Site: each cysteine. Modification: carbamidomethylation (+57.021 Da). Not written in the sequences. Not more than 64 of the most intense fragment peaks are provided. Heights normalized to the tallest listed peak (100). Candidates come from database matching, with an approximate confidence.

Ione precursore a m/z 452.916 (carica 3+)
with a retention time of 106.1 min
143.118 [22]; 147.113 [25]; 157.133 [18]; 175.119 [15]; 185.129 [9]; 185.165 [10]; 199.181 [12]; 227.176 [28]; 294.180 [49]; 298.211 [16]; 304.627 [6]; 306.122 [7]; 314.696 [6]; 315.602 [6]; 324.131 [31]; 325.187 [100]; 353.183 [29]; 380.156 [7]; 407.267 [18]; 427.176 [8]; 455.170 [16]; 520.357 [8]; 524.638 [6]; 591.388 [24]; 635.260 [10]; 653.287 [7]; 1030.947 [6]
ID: GEHMPTLAIIFK
Certainty: confident, 99%
Other contenders: none
PTMs: none
Bonds covered: 6 of 11
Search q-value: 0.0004
Protein: DNA-binding transcriptional regulator (ydcN, Q1LNB2)
Protein positions: 60-71
Observed mass: 1355.726 Da
Peak identities:
  147.11 y1
  294.18 y2
  298.21 internal-LAI
  306.12 b3-H2O
  324.13 b3
  407.27 y3
  427.18 a4
  455.17 b4
  591.39 y5
  635.26 b6-H2O

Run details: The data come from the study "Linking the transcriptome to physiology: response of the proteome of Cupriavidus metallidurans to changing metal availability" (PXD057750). The sample was obtained from Cupriavidus metallidurans CH34. Experimental condition: medium: Tris-buffered mineral salt medium with sodium gluconate. The proteins underwent trypsin digestion. Run on Orbitrap Exploris 480, fragmented with HCD.